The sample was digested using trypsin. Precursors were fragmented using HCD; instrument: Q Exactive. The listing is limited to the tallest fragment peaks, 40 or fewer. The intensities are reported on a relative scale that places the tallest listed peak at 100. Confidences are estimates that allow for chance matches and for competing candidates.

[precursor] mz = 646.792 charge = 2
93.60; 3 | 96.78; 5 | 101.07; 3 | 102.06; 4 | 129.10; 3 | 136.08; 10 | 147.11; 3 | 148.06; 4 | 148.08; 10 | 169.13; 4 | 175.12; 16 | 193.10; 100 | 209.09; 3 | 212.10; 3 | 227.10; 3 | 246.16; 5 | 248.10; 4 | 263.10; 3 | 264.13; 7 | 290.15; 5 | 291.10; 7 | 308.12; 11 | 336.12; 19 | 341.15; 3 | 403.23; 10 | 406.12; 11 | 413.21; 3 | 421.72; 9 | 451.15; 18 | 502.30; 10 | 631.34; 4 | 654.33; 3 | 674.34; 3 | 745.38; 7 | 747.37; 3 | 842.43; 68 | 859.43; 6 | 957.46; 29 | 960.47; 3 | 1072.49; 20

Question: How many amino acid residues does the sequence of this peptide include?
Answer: 10 residues in total.

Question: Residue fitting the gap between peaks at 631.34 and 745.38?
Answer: Gap 114.04: asparagine (N), residue mass 114.04.

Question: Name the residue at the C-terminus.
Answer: The residue is arginine (R).

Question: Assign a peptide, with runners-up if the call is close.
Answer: (cam)-YDDPNEVLDR
Match confidence: 85%
Other possibilities: anything else 15%

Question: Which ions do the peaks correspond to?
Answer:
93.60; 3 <n/a> | 96.78; 5 <n/a> | 101.07; 3 <n/a> | 102.06; 4 <imm. E> | 129.10; 3 <n/a> | 136.08; 10 <imm. Y> | 147.11; 3 <n/a> | 148.06; 4 <n/a> | 148.08; 10 <n/a> | 169.13; 4 <n/a> | 175.12; 16 <y1> | 193.10; 100 <a1> | 209.09; 3 <n/a> | 212.10; 3 <PN internal> | 227.10; 3 <n/a> | 246.16; 5 <n/a> | 248.10; 4 <n/a> | 263.10; 3 <n/a> | 264.13; 7 <n/a> | 290.15; 5 <y2> | 291.10; 7 <n/a> | 308.12; 11 <a2> | 336.12; 19 <b2> | 341.15; 3 <PNE internal> | 403.23; 10 <y3> | 406.12; 11 <n/a> | 413.21; 3 <y7-NH3++> | 421.72; 9 <y7++> | 451.15; 18 <b3> | 502.30; 10 <y4> | 631.34; 4 <y5> | 654.33; 3 <n/a> | 674.34; 3 <n/a> | 745.38; 7 <y6> | 747.37; 3 <n/a> | 842.43; 68 <y7> | 859.43; 6 <n/a> | 957.46; 29 <y8> | 960.47; 3 <n/a> | 1072.49; 20 <y9>

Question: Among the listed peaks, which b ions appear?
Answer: b2 and b3.

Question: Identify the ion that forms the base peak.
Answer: At m/z 193.10: a1, corresponding to the first residue (Y), charge 1+, minus CO.

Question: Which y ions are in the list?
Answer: y1, y2, y3, y4, y5, y6, y7, y8 and y9.